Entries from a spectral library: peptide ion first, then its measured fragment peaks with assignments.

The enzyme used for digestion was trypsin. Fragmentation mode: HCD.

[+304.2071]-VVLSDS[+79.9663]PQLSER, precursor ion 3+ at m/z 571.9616
167.081; 5,
175.118; 10 y1,
226.117; 5 int. PQ,
254.112; 4,
272.086; 3,
295.139; 7,
304.160; 3 y2,
305.213; 5 cleaved tag,
356.683; 4 y6-NH3^2,
365.196; 14 y6^2,
376.286; 7 a1,
391.192; 27 y3,
399.707; 19 y7-H3PO4^2,
404.281; 51 b1,
418.297; 3,
434.217; 6,
451.318; 4,
457.220; 13 y8-H3PO4^2,
475.354; 4 a2,
478.788; 9,
501.299; 6,
502.346; 3,
503.349; 100 b2,
504.275; 37 y4,
517.364; 5,
556.815; 6,
588.438; 3 a3,
615.307; 11 y5-NH3,
616.432; 48 b3,
632.333; 21 y5,
685.453; 4 b4-H2O,
703.464; 16 b4,
729.385; 19 y6,
798.406; 6 y7-H3PO4,
818.490; 6 b5,
887.511; 11 b6-H3PO4,
913.432; 23 y8-H3PO4,
982.453; 9,
1000.463; 40 y9-H3PO4,
1113.547; 5 y10-H3PO4
ID confidence: very strong

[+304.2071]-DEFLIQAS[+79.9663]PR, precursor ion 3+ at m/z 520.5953
120.080; 23 imm(F),
175.118; 4 y1,
223.062; 4,
230.169; 4,
242.148; 4 int. IQ,
262.133; 6,
272.170; 32 y2,
299.060; 8,
301.057; 4,
305.212; 8 cleaved tag,
310.629; 4 y5-H2O^2,
341.191; 4 y3-H3PO4,
388.286; 4,
390.301; 3,
404.778; 11,
412.228; 32 y4-H3PO4,
418.296; 16,
420.239; 10 b1,
439.167; 4 y3,
451.317; 21,
510.204; 8 y4,
522.275; 15,
523.259; 16,
540.286; 27 y5-H3PO4,
549.281; 47 b2,
562.349; 5,
565.363; 6,
580.359; 6,
620.251; 15 y5-H2O,
621.236; 15 y5-NH3,
638.262; 5 y5,
653.369; 36 y6-H3PO4,
668.353; 17 a3,
680.390; 6,
696.348; 100 b3,
751.345; 11 y6,
766.452; 5 y7-H3PO4,
781.436; 11 a4,
809.431; 62 b4,
922.514; 7 b5
ID confidence: very strong